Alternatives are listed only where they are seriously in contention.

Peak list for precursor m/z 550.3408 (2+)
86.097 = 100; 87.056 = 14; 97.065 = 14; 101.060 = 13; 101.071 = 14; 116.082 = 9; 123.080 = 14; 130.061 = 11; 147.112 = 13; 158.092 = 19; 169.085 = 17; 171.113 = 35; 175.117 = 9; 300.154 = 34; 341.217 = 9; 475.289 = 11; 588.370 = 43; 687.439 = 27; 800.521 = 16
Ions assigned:
y1+ +K: 147.112
y4+ +QTV: 475.289
y5+ +I: 588.370
y6+ +V: 687.439
y7+ +L: 800.521
b2+ +LG: 171.113
b3+ +E: 300.154
VIQ internal: 341.217
immonium L/I: 86.097
immonium Q: 101.071
Matches: {"LGELVIQTVK": "secure"}
Mods: none
Theoretical neutral mass: 1098.6649 Da
Error: +2.0 ppm
Explained intensity: 72%
Backbone bonds with an ion: 6 of 9
Source protein: Uncharacterized protein (CHLRE_11g479250v5, A0A2K3D8J9)
Position in protein: 77-86
Stretches of unproven order: L1-G2, Q7-V9

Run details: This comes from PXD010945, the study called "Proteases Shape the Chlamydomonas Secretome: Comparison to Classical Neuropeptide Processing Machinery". Sample organism: Chlamydomonas reinhardtii. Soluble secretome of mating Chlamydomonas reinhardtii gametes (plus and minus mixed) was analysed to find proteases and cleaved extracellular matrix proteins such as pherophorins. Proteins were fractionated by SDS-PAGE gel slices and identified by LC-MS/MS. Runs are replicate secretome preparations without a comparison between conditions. Recorded for this sample: material: soluble secretome of mating gametes; extract: SDS-PAGE gel slice, tryptic digest. Digestion protease: trypsin. Which instrument? Orbitrap Fusion.